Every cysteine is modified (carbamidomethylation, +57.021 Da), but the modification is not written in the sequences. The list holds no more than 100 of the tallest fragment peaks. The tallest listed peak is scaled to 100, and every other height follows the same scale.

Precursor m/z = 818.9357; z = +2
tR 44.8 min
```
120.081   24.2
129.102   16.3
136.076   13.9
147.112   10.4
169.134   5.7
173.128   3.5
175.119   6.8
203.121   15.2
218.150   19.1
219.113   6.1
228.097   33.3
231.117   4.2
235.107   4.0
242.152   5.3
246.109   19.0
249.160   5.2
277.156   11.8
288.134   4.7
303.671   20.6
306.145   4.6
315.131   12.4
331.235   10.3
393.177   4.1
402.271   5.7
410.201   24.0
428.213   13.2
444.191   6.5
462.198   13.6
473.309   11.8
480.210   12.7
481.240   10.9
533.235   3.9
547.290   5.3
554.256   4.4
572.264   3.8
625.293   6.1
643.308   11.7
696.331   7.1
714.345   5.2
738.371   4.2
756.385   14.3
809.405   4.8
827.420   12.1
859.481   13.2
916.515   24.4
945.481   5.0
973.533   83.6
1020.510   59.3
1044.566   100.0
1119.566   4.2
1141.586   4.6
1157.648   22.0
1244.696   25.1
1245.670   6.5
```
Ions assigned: y1 147.112, y2 218.150, y3 331.235, y4 402.271, y5 473.309, y9 859.481, y10 916.515, y11 973.533, y12 1044.566, y13 1157.648, y14 1244.696, b3 246.109, b4 393.177, b5 480.210, y1-H2O 129.102, b3-H2O 228.097, b5-H2O 462.198, AF internal 219.113, FS internal 235.107, IAG internal 242.152, SAF-H2O internal 288.134, SAF internal 306.145, Imm-F 120.081
Matches:
1. SSAFSIAGGGDTLAAIAK: confident, 99%
Calculated mass: 1635.8468 Da
Intensity explained: 60%
Cleavages seen: 12 of 17
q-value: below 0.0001
Neutral mass: 1635.857 Da
Order taken from the database: S1-A3, G10-L13

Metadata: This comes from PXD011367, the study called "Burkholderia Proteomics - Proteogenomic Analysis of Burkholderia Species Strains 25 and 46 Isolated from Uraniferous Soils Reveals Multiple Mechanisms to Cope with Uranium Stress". The specimen is from Burkholderia sp. H5.7(2011). The sample: strain: SRS-46; genome: SAMN08567954; material: cells; treatment: uranyl nitrate; dose: 1000 µM uranium; time: 1 day; medium: 4 M medium with 0.04% yeast extract. Digest: trypsin. Acquisition was done on Q Exactive.